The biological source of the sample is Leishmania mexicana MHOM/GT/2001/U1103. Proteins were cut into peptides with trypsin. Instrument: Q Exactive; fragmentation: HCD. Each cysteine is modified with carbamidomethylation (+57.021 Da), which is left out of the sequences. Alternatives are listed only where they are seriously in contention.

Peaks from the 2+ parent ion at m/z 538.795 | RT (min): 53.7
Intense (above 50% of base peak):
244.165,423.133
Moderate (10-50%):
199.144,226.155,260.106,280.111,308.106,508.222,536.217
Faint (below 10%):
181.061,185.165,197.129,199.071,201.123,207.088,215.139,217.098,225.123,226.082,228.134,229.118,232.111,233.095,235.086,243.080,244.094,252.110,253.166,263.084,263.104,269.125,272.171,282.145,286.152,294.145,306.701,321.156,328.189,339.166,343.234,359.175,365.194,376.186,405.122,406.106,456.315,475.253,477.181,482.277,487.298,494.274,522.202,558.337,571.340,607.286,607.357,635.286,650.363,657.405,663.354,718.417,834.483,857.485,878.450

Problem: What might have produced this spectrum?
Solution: VVCFDIVPK
Estimated confidence: 99%

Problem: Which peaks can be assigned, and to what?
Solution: 199.144 b2 | 226.155 y2-18 | 244.165 y2 | 328.189 internal DIV | 343.234 y3 | 359.175 b3 | 376.186 internal FDI | 423.133 internal CFD | 456.315 y4 | 475.253 internal FDIV | 522.202 internal VCFD | 536.217 internal CFDI | 571.340 y5 | 718.417 y6 | 878.450 y7

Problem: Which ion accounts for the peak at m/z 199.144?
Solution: At m/z 199.144 the ion is b2, which denotes the first 2 residues (VV), charge 1+.